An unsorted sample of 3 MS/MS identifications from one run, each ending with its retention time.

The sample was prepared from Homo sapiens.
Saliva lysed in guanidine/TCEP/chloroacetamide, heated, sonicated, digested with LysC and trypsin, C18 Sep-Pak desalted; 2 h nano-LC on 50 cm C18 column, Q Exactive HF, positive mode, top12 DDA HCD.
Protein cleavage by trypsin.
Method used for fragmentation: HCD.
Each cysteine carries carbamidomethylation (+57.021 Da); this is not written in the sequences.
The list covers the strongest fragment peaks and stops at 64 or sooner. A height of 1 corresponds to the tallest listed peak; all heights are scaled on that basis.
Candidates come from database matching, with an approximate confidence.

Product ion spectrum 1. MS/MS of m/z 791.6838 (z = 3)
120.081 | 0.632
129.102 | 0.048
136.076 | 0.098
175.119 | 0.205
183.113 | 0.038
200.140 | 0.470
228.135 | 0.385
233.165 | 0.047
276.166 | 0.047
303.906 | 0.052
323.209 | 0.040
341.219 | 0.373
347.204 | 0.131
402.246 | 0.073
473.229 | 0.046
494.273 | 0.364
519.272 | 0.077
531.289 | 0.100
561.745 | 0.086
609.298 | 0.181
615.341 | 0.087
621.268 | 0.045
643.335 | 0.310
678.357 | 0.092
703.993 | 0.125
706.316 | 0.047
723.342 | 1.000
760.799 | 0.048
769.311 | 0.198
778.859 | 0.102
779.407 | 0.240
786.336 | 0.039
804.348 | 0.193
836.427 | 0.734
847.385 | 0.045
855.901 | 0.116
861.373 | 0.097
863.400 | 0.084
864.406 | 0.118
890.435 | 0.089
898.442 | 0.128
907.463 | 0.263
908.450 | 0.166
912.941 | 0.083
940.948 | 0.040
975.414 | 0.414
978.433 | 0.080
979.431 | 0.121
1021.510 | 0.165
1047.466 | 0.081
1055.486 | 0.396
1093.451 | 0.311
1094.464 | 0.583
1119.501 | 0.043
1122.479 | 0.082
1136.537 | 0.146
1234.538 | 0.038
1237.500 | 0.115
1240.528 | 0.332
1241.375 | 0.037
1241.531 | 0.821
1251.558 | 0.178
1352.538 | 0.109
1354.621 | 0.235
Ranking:
  GRVCGLCGN(deam)FDDNAINDFATR | secure
Matched peaks: 175.119 = y1 | 276.166 = y2 | 347.204 = y3 | 494.273 = y4 | 609.298 = y5 | 723.342 = y6 | 836.427 = y7 | 907.463 = y8 | 1021.510 = y9 | 1136.537 = y10 | 1251.558 = y11 | 473.229 = b4 | 643.335 = b6 | 975.414 = b9 | 1122.479 = b10 | 561.745 = b10(2+) | 1237.500 = b11 | 1352.538 = b12 | 769.311 = b14(2+) | 706.316 = y6-NH3 | 890.435 = y8-NH3 | 1119.501 = y10-NH3 | 1234.538 = y11-NH3 | 786.336 = b7-NH3 | 760.799 = b14-NH3(2+) | 615.341 = a6 | 200.140 = int(IN-CO) | 228.135 = int(IN) | 120.081 = imm F
Elution time: 120.4 minutes

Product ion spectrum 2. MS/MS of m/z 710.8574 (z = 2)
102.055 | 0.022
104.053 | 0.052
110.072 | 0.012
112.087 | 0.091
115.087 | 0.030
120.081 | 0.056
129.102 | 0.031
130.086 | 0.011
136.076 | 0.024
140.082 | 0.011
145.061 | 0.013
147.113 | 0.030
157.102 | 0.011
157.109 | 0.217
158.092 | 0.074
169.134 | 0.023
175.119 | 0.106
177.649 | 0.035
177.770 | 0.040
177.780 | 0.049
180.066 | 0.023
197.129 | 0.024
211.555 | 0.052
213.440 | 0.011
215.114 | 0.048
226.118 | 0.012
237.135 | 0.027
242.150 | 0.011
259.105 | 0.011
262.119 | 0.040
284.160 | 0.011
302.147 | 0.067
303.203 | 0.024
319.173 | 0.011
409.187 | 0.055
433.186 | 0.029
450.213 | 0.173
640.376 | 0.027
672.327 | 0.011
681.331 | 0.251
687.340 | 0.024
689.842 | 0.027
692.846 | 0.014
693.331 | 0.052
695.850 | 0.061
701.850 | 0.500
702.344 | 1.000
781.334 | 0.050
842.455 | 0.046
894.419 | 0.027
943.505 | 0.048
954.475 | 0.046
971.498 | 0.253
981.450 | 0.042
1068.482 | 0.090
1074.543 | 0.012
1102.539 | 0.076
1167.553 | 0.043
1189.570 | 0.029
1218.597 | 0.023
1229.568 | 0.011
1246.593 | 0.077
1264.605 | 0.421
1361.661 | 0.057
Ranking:
  RPVSSIAMEMSGR | secure
Matched peaks: 175.119 = y1 | 319.173 = y3 | 450.213 = y4 | 781.334 = y7 | 894.419 = y8 | 981.450 = y9 | 1068.482 = y10 | 1167.553 = y11 | 1264.605 = y12 | 640.376 = b6 | 842.455 = b8 | 971.498 = b9 | 1102.539 = b10 | 1189.570 = b11 | 1246.593 = b12 | 157.109 = y1-H2O | 158.092 = y1-NH3 | 215.114 = y2-NH3 | 302.147 = y3-NH3 | 433.186 = y4-NH3 | 237.135 = b2-NH3 | 954.475 = b9-NH3 | 1229.568 = b12-NH3 | 943.505 = a9 | 1074.543 = a10 | 1218.597 = a12 | 701.850 = p-H2O(2+) | 702.344 = p-NH3(2+) | 145.061 = int(SG) | 169.134 = int(PV-CO) | 197.129 = int(PV) | 284.160 = int(PVS) | 102.055 = imm E | 104.053 = imm M | 112.087 = imm R-NH3
Elution time: 71.8 minutes

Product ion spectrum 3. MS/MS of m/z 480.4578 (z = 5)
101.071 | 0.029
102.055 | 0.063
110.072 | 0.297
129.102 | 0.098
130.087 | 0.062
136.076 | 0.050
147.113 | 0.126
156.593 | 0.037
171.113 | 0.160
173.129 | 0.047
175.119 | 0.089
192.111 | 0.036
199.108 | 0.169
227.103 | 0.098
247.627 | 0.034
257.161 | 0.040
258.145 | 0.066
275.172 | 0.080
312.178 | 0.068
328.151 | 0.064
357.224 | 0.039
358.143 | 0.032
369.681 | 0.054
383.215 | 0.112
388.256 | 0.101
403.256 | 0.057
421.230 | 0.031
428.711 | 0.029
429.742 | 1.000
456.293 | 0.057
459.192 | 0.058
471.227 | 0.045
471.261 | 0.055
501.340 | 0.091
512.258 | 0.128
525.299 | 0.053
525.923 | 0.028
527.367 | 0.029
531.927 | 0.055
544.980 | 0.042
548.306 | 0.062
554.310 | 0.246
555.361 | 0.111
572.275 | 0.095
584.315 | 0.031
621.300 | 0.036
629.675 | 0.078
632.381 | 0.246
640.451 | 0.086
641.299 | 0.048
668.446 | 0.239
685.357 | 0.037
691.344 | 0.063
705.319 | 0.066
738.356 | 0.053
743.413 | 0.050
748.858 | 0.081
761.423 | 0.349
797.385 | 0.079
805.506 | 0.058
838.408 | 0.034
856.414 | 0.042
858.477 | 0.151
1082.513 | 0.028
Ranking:
  RSIVVIHPDTGRELSPEEAHR | secure
Matched peaks: 175.119 = y1 | 312.178 = y2 | 156.593 = y2(2+) | 383.215 = y3 | 192.111 = y3(2+) | 512.258 = y4 | 641.299 = y5 | 738.356 = y6 | 369.681 = y6(2+) | 691.344 = y12(2+) | 748.858 = y13(2+) | 797.385 = y14(2+) | 531.927 = y14(3+) | 357.224 = b3 | 456.293 = b4 | 555.361 = b5 | 668.446 = b6 | 805.506 = b7 | 403.256 = b7(2+) | 525.299 = b14(3+) | 554.310 = b15(3+) | 629.675 = b17(3+) | 247.627 = y4-H2O(2+) | 527.367 = a5 | 640.451 = a6 | 102.055 = imm E | 110.072 = imm H
Another precursor seems to contribute: TPEMIIQK [z=2] - 147.113 = y1 | 199.108 = b2 | 275.172 = y2 | 328.151 = b3 | 388.256 = y3 | 459.192 = b4 | 501.340 = y4 | 572.275 = b5 | 632.381 = y5 | 685.357 = b6 | 761.423 = y6 | 858.477 = y7
Elution time: 67.8 minutes